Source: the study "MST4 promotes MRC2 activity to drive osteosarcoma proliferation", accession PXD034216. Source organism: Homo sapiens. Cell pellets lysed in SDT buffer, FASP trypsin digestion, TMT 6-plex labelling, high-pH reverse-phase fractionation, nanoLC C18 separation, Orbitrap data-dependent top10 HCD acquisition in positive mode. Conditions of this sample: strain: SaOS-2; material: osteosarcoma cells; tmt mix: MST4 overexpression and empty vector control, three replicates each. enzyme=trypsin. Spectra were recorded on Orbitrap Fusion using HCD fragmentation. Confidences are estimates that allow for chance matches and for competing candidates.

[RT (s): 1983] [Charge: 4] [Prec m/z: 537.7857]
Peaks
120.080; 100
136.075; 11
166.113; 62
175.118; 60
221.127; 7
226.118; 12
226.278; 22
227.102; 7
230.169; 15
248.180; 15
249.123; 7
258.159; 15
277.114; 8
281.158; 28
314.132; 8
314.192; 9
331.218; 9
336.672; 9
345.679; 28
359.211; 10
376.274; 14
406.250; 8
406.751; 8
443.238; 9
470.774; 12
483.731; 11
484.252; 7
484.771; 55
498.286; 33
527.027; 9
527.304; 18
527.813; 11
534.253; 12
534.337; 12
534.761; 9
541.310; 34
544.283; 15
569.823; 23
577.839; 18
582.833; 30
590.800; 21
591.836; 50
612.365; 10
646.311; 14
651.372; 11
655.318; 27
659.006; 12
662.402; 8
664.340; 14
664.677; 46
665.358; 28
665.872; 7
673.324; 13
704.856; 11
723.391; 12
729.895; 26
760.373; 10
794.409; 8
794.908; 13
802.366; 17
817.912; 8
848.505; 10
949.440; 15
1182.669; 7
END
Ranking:
#1 [+229.1629]-ERPQVELTFEETERR: almost certain, 99%
Mods: a TMT 6/10/11-plex tag on the N-terminus; Formula: C89[13C]4H151N26[15N]O31; Calculated monoisotopic mass: 2147.1174 Da; Share of listed intensity explained: 69%; Bond coverage: 12 of 14; Protein: Large ribosomal subunit protein mL40 (MRPL40, Q9NQ50); Measured neutral mass: 2147.114 Da
Annotated peaks: y1 175.118, y2 331.218, y2++ 166.113, y4++ 281.158, y5++ 345.679, y7++ 483.731, y8++ 534.253, y9++ 590.800, y10++ 655.318, y11++ 704.856, b1 359.211, b2++ 258.159, b3 612.365, b6++ 484.771, b7++ 541.310, b8 1182.669, b8++ 591.836, b10++ 729.895, b11++ 794.409, y2-NH3 314.192, y3-NH3 443.238, y4-NH3 544.283, y5-NH3 673.324, y5-H2O++ 336.672, y6-NH3 802.366, y7-NH3 949.440, y10-H2O++ 646.311, y12-NH3++ 760.373, b2-NH3 498.286, b4-NH3 723.391, b8-H2O++ 582.833, internal-TF-CO 221.127, internal-PQ 226.118, internal-TF 249.123, imm(F) 120.080, cleaved tag 230.169, b11++ isotope 794.908